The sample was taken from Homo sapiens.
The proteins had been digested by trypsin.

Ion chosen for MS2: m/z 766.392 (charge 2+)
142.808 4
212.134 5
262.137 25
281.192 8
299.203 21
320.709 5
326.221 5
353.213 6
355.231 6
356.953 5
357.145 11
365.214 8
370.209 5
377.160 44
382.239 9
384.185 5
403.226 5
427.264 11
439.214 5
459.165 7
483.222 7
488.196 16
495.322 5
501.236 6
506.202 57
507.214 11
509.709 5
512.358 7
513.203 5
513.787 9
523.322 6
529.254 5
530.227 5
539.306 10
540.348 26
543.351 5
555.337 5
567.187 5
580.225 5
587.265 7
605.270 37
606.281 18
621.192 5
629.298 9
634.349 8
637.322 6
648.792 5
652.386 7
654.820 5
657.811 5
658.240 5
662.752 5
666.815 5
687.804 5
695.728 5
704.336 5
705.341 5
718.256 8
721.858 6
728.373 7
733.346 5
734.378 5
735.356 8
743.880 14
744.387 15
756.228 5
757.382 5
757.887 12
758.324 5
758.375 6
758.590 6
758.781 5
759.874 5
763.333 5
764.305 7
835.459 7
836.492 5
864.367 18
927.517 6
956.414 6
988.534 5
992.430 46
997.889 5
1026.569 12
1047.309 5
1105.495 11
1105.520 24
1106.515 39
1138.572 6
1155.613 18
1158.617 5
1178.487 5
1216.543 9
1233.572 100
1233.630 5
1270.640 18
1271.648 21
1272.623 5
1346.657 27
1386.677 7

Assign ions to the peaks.
262.137: y2, 281.192: b2-H2O, 299.203: b2, 355.231: internal LQI, 370.209: internal QIQ, 377.160: y3, 427.264: b3, 488.196: y4-H2O, 506.202: y4, 513.787: b8(2+), 523.322: b4-NH3, 540.348: b4, 587.265: y5-H2O, 605.270: y5, 704.336: y6, 757.382: precursor-H2O(2+), 757.887: precursor-NH3(2+), 864.367: y7, 927.517: b7, 992.430: y8, 1026.569: b8, 1105.520: y9, 1138.572: b9-NH3, 1155.613: b9, 1216.543: y10-NH3, 1233.572: y10, 1270.640: b10, 1271.648: b10+i, 1346.657: y11

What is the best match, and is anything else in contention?
[Carbamidomethyl]-KLQIQC[Carbamidomethyl]VVEDDK
Estimated confidence: 85%
Close rivals: something else 15%

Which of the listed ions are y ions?
y2, y3, y4, y5, y6, y7, y8, y9, y10 and y11.